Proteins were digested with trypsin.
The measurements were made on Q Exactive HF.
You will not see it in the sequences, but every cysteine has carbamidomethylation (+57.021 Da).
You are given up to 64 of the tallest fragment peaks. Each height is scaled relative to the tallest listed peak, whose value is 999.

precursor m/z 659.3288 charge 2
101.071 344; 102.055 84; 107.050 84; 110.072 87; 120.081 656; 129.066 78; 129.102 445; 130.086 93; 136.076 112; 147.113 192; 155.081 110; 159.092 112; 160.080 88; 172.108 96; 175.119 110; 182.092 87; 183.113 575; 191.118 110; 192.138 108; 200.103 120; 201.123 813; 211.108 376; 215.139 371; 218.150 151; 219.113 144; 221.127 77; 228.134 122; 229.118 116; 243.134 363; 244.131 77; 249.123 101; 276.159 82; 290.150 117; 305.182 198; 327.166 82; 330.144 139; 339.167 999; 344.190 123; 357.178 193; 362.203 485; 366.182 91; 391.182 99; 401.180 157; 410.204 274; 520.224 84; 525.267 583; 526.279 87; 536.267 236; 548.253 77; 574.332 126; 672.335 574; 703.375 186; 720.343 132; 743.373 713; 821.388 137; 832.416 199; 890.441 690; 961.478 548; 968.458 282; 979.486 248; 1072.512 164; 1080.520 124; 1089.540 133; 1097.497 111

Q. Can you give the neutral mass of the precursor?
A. 1316.643 Da, where the mass equals 2 times (m/z − 1.00728).

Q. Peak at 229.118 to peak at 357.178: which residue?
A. The distance between the peaks is 128.060, which fits the residue mass of glutamine (Q), 128.059.

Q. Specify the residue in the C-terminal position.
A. Lysine, K.

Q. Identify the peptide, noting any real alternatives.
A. EVQAFAFYGSAK, confident

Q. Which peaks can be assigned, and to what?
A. y_1 (147.113); y_2 (218.150); y_3 (305.182); y_4 (362.203); y_5 (525.267); y_6 (672.335); y_7 (743.373); y_8 (890.441); y_9 (961.478); y_10 (1089.540); b_2 (229.118); b_3 (357.178); y_1-H2O (129.102); y_1-NH3 (130.086); y_4-H2O (344.190); y_10-NH3 (1072.512); y_10-H2O^2+ (536.267); b_2-H2O (211.108); b_3-H2O (339.167); b_4-H2O (410.204); a_1 (102.055); a_2 (201.123); internal QA-CO (172.108); internal AF-CO (191.118); internal QA (200.103); internal AF (219.113); internal VQ (228.134); internal AFA (290.150); internal FAF (366.182); imm. Q (101.071); imm. F (120.081); imm. Y (136.076)